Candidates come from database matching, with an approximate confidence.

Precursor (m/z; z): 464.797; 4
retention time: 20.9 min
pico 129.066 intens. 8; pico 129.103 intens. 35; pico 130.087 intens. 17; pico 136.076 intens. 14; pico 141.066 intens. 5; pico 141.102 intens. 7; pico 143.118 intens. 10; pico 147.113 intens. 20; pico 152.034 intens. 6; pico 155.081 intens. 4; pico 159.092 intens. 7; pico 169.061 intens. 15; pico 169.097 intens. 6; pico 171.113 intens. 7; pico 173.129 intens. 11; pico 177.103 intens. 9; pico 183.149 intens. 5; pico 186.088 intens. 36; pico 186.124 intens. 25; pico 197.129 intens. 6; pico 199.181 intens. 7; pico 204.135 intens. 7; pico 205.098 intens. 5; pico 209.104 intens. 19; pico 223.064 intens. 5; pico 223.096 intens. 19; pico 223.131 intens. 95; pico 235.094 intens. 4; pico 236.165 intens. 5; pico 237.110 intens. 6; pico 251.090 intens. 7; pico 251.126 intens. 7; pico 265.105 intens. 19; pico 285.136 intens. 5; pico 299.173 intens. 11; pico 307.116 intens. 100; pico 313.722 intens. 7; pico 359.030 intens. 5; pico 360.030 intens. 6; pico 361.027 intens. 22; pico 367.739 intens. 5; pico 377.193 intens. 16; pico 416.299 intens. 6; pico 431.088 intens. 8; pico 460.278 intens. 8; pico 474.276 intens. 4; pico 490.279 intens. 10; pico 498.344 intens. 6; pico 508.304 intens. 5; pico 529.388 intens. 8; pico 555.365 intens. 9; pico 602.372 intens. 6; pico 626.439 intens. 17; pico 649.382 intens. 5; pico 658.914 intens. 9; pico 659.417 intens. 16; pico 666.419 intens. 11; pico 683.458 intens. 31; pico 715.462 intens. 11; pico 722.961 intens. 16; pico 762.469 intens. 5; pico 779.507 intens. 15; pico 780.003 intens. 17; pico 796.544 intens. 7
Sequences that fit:
#1 LGQIIIREHLGPIIRK (confidence 99%)
PTMs: none
Intensity explained: 27%
Backbone bonds with an ion: 10 of 15
Organism: Nitrospira moscoviensis
Observed mass: 1855.159 Da
Fragment assignments: y1 (147.113) | y3 (416.299) | y4 (529.388) | y5 (626.439) | y5^2 (313.722) | y6 (683.458) | y7 (796.544) | y11^2 (666.419) | y12^2 (722.961) | y13^2 (779.507) | b2 (171.113) | b3 (299.173) | y1-H2O (129.103) | y1-NH3 (130.087) | a2 (143.118) | y13^2+i (780.003)

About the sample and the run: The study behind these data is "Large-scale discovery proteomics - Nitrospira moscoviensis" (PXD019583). Organism(s): Nitrospira moscoviensis. Sample conditions: strain: M-1; genome: NZ_CP011801.1; material: cells; medium: NOB mineral salts medium with nitrite; setting: membrane bioreactor, steady state; extract: membrane protein fraction (DDM solubilised). Proteolysis was carried out with trypsin. These spectra were measured on Q Exactive.